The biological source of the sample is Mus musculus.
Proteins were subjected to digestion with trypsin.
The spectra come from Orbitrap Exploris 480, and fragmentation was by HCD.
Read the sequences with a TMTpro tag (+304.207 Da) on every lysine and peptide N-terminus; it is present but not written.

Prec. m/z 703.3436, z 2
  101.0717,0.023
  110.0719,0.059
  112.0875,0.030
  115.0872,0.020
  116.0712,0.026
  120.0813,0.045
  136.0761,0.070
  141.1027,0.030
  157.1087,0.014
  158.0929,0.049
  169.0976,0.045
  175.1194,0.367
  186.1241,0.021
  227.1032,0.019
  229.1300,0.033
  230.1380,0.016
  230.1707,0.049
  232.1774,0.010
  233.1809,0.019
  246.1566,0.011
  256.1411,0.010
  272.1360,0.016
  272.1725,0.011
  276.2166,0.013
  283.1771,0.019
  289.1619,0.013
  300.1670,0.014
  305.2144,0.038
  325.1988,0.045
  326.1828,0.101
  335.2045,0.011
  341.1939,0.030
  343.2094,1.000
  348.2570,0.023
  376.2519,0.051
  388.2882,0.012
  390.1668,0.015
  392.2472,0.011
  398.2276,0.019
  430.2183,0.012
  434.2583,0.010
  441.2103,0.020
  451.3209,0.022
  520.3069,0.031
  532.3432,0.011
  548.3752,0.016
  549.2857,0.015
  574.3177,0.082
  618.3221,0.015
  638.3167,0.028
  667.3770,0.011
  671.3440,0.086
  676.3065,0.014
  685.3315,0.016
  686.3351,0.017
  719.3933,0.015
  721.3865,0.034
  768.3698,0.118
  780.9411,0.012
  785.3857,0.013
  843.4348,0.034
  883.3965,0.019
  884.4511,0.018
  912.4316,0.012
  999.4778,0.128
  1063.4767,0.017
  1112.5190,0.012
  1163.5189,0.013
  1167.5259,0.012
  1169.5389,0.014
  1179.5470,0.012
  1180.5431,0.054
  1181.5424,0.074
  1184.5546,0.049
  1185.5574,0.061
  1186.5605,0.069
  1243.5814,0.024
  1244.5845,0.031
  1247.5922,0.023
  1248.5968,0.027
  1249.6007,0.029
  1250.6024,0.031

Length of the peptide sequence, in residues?
9 residues in total.

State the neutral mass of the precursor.
With 1.00728 as the proton mass, (m/z − 1.00728) × 2 = 1404.673 Da.

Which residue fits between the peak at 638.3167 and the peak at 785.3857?
Difference 147.0690, in line with phenylalanine (F) (residue mass 147.0684).

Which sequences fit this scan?
1) AM(+15.99)DFYDPAR (prob. 99%)

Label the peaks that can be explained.
imm. R-NH3 112.0875
imm. F 120.0813
imm. Y 136.0761
internal-PA-CO 141.1027
y1-H2O 157.1087
y1-NH3 158.0929
internal-PA 169.0976
y1 175.1194
y2-NH3 229.1300
y2 246.1566
whole tag 305.2144
y3-H2O 325.1988
y3-NH3 326.1828
y3 343.2094
a1 348.2570
b1 376.2519
y4-NH3 441.2103
b3-CH4SO 574.3177
b3 638.3167
precursor-CH4SO^2 671.3440
b4-CH4SO 721.3865
y6 768.3698
b4 785.3857
y7 883.3965
b5-CH4SO 884.4511
b6-CH4SO 999.4778
b6 1063.4767